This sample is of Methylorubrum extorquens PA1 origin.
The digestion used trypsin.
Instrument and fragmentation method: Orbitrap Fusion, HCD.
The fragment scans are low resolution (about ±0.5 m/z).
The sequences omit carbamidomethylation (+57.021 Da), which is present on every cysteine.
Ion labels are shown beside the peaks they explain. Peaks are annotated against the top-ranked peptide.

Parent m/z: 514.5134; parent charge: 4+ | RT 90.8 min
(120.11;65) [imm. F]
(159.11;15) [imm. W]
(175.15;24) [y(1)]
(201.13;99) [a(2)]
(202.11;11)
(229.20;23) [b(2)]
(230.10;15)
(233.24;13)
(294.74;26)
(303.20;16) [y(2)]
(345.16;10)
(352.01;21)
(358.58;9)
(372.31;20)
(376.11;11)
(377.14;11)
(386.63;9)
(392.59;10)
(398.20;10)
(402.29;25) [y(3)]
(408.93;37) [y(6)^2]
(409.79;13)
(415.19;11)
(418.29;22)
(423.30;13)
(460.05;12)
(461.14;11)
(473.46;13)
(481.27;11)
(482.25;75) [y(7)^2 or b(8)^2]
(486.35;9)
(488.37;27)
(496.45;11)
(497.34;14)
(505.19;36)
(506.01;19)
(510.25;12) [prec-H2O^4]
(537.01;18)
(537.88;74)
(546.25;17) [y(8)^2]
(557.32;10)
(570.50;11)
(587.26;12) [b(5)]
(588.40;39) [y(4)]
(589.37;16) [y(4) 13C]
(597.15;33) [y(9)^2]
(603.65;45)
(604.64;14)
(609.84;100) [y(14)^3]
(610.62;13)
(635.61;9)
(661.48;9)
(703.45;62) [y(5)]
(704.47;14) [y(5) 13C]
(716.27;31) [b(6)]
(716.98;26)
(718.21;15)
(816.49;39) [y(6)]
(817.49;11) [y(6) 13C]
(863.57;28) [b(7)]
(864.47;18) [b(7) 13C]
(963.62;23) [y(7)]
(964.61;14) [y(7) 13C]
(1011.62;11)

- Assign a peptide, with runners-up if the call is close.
  * DLSRDEFTQFLDWVKR | almost certain, 99%

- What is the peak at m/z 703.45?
  m/z 703.45 is assigned as y(5), that is, the last 5 residues (DWVKR), charge 1+.

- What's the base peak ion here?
  Ion y(14)^3 is the peak at m/z 609.84: the last 14 residues (SRDEFTQFLDWVKR), charge 3+.